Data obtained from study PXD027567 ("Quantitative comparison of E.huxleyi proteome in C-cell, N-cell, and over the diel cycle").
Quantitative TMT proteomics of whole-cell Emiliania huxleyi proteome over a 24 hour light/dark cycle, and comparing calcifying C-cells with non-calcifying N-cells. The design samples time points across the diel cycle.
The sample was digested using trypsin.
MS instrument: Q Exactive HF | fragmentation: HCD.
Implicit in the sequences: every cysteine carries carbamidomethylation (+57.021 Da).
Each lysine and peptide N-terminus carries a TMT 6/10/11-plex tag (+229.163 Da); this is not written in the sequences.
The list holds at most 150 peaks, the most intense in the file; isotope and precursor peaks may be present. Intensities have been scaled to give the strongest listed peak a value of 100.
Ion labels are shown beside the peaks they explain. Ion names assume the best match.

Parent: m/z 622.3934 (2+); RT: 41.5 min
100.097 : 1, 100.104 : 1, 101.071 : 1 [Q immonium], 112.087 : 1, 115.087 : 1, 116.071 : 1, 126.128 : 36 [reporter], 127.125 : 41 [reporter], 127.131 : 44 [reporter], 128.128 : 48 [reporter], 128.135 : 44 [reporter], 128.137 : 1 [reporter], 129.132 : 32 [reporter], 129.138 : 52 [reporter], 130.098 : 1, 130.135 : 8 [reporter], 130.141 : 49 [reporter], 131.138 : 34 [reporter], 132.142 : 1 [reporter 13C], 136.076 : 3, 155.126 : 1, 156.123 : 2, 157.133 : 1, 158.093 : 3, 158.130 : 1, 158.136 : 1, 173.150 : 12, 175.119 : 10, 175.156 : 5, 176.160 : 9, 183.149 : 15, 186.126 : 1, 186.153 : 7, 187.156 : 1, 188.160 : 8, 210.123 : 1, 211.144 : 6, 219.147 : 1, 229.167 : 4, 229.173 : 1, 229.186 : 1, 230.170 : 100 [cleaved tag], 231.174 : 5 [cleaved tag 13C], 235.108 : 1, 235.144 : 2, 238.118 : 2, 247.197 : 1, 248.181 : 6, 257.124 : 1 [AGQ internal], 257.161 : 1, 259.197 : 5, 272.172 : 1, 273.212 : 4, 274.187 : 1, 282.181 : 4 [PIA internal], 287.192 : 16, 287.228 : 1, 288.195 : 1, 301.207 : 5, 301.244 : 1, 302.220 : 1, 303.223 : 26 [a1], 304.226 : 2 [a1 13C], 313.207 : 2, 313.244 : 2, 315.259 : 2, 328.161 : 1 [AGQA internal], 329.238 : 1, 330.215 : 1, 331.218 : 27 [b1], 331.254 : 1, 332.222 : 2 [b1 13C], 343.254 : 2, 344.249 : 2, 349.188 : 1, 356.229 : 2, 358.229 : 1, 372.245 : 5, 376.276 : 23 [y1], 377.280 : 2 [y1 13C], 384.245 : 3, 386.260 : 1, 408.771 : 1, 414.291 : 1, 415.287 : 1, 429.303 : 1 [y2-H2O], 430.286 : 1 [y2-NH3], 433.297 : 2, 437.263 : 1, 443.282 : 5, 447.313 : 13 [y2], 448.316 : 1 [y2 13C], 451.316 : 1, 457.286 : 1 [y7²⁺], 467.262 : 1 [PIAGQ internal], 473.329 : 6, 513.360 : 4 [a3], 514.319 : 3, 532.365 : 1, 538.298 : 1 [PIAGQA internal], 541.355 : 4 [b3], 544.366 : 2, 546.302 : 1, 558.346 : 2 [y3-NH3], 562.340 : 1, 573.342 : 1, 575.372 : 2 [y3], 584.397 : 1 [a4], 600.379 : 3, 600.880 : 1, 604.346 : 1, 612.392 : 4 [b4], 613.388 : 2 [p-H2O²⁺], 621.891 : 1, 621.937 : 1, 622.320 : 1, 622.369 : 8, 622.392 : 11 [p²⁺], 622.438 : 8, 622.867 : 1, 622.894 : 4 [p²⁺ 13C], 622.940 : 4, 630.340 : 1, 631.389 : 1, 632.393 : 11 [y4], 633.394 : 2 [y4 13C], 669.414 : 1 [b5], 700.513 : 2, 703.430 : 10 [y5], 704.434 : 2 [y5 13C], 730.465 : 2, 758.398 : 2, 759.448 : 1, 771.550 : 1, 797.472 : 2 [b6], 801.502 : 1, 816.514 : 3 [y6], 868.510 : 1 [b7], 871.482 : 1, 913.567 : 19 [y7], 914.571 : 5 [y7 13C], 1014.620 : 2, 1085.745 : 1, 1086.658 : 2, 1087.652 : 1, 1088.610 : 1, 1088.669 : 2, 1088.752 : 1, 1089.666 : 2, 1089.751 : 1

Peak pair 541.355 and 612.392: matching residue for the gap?
It works out to 71.037, which fits alanine (A) (residue mass 71.037).

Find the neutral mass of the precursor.
The m/z less the proton mass (1.00728), all multiplied by 2, is 1242.772 Da.

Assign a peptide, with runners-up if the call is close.
TPIAGQAK
Assignment confidence: very high, 99%

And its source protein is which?
hydroxymethylbilane synthase (EMIHUDRAFT_423968, R1D641), residues 282 to 289.

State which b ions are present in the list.
b1, b3, b4, b5, b6 and b7.

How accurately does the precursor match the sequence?
We calculate m/z 622.3924, so the error is +1.7 ppm.

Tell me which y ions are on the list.
y1, y2, y3, y4, y5, y6 and y7.